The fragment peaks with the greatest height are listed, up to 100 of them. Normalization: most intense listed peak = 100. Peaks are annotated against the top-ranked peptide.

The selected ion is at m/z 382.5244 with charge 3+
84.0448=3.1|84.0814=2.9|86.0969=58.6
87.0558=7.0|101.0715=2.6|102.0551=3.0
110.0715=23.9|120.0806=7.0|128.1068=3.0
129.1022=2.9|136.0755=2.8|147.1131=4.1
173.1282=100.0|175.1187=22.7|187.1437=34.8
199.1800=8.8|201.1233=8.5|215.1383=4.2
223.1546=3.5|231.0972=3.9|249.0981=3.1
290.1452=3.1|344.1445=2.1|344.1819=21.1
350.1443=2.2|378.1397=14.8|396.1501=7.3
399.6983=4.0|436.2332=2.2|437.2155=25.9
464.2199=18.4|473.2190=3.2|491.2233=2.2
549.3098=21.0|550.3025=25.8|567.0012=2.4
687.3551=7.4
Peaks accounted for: 175.1187 [y1 +R]; 290.1452 [y2 +D]; 437.2155 [y3 +F]; 550.3025 [y4 +I]; 687.3551 [y5 +H]; 344.1819 [y5++]; 473.2190 [y7++ +EE]; 201.1233 [b2 +SL]; 399.6983 [y6-H2O++]; 464.2199 [y7-H2O++]; 173.1282 [a2]; 378.1397 [int EEH-H2O]; 396.1501 [int EEH]; 84.0448 [immonium E-H2O]; 86.0969 [immonium L/I]; 102.0551 [immonium E]; 110.0715 [immonium H]; 120.0806 [immonium F]
Candidate: SLEEHIFDR, very strong
PTMs: none
Chemical formula: C50H76N14O17
Mass error: +0.1 ppm
Intensity explained: 76%
Bonds covered: 6 of 8
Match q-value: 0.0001
Organism: Saccharomyces cerevisiae
Order not shown by the fragments: S1-L2

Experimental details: Organism(s): Saccharomyces cerevisiae. Recorded for this sample: strain: BY4741; material: cells; genotype: NAT3-protein A tagged; treatment: bait Nat3p (NatB); extract: IgG affinity purification of translating ribosomes (sel-TRAP). The enzyme used for digestion was trypsin. Recorded with HCD fragmentation (instrument: Q Exactive).